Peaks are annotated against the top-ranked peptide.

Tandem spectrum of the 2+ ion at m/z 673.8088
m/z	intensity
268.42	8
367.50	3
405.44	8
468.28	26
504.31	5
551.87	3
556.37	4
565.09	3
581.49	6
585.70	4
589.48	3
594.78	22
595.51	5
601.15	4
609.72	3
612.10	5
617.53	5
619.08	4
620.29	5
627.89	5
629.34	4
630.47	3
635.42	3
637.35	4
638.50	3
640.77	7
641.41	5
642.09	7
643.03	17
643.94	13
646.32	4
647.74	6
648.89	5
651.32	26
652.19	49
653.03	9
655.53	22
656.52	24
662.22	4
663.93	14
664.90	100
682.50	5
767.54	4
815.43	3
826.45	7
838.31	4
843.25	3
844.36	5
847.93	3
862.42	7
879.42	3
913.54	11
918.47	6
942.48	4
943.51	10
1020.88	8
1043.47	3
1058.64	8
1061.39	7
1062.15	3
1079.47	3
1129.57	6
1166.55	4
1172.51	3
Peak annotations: 468.28 y4; 581.49 y5; 664.90 p-H2O^2; 682.50 y6; 862.42 b8-NH3; 879.42 b8; 943.51 y8; 1058.64 y9; 1061.39 b10-H2O; 1079.47 b10; 1129.57 y10; 1166.55 b11
Proposed sequence: GC[Carbamidomethyl]ADNM[Oxidation]TLTVSR[Label:13C(6)] (prob. 99%)
Modifications: carbamidomethylation on C2, oxidation on M6 and a heavy SILAC label on R12; Elemental formula: C45[13C]6H89N17O21S2; Calculated mass: 1345.6062 Da; Share of listed intensity explained: 32%; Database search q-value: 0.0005; Source protein: PDZ and LIM domain protein 1 (Pdlim1, O70400); Position in protein: 72-83; Organism: Mus musculus; Observed mass: 1345.603 Da; Order not fixed by the main ion series: G1-C2, N5-M6, T9-V10

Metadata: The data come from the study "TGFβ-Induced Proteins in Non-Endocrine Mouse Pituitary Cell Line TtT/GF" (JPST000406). Organism(s): Mus musculus. Proteins were cut into peptides with trypsin. Tandem mass spectra were obtained on LTQ Orbitrap. Fragment m/z values are accurate only to about 0.5.